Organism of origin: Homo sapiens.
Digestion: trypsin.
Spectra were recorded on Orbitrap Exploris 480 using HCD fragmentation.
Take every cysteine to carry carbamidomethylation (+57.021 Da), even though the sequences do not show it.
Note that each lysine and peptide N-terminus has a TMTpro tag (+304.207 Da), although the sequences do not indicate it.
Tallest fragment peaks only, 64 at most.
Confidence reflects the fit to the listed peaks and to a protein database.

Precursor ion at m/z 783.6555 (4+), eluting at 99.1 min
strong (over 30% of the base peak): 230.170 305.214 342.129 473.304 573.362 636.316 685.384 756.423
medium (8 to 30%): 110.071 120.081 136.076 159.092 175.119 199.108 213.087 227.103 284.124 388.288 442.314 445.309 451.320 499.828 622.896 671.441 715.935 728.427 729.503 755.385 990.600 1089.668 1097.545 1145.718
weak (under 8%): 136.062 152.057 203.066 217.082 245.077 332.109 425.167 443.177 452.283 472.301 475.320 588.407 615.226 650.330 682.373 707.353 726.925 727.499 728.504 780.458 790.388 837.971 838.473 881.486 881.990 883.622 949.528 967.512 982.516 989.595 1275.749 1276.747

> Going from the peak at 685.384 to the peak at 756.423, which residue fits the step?
It works out to 71.039, which fits alanine (A) (residue mass 71.037).

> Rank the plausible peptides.
* PAPDAPEDTGDSDEWVFDKK (prob. 99%)

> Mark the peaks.
120.08: imm. F; 159.09: imm. W; 199.11: PE-CO internal; 203.07: DS internal; 213.09: PD internal; 217.08: DT internal; 227.10: PE internal; 245.08: ED internal; 284.12: APD internal; 305.21: tag ion; 332.11: SDE internal; 342.13: PED internal; 442.31: y2++; 443.18: PEDT internal; 445.31: a2+; 451.32: y1+; 473.30: b2+; 499.83: y3++; 573.36: y4++; 615.23: PEDTGD internal; 622.90: y5++; 685.38: b4+; 715.94: y6++; 728.43: a5+; 756.42: b5+; 780.46: y7++; 837.97: y8++; 838.47: y8++ isotope; 881.49: y9++; 881.99: y9++ isotope; 883.62: y2+; 967.51: y11++; 982.52: b7+; 1097.55: b8+; 1145.72: y4+

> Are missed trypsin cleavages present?
Missed cleavage count: 1; located after K19.

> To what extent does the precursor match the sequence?
A theoretical m/z of 783.6552 puts the error at +0.4 ppm.

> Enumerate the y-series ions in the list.
y1, y2, y3, y4, y5, y6, y7, y8, y9 and y11.

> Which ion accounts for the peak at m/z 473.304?
The peak at m/z 473.304 comes from b2+, that is, the first 2 residues (PA), charge 1+.